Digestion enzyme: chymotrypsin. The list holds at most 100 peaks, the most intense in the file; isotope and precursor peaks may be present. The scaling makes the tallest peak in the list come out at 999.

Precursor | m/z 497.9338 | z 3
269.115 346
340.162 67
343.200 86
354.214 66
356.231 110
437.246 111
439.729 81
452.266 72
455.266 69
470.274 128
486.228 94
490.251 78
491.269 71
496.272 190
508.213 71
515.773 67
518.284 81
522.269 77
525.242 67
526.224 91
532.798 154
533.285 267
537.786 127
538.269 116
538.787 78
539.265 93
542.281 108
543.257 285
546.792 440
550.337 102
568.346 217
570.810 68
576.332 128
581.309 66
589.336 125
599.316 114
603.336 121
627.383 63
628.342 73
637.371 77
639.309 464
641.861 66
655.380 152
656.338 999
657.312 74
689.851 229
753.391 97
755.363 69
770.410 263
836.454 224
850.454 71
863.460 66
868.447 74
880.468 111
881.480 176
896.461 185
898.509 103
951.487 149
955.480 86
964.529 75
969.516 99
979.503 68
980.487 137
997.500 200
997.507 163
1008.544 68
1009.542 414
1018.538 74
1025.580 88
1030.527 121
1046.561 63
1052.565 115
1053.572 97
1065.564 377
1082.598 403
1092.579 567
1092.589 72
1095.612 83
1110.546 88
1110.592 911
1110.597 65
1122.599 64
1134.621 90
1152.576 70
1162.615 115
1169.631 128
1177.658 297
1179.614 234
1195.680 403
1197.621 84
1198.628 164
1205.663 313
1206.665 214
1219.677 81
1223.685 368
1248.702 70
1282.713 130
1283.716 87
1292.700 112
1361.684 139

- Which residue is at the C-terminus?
  Y (tyrosine).

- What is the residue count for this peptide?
  A total of 14 residues.

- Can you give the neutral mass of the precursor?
  By the relation M = (m/z − 1.00728) × 3, M is 1490.780 Da.

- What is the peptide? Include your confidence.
  IGGKNGEPKQTISY [98%]

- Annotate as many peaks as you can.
  269.115 [y2], 836.454 [y7], 689.851 [y13++], 356.231 [b4], 470.274 [b5], 656.338 [b7], 753.391 [b8], 881.480 [b9], 1009.542 [b10], 1110.592 [b11], 1223.685 [b12], 1361.684 [y13-NH3], 452.266 [b5-H2O], 639.309 [b7-NH3], 496.272 [b10-H2O++], 1092.579 [b11-H2O], 546.792 [b11-H2O++], 1205.663 [b12-H2O], 603.336 [b12-H2O++], 1292.700 [b13-H2O], 628.342 [a7], 1082.598 [a11], 1195.680 [a12], 343.200 [internal-QTI], 354.214 [internal-PKQ], 455.266 [internal-PKQT], 568.346 [internal-PKQTI], 655.380 [internal-PKQTIS], 1206.665 [b12-H2O isotope]

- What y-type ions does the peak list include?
  y2, y7 and y13.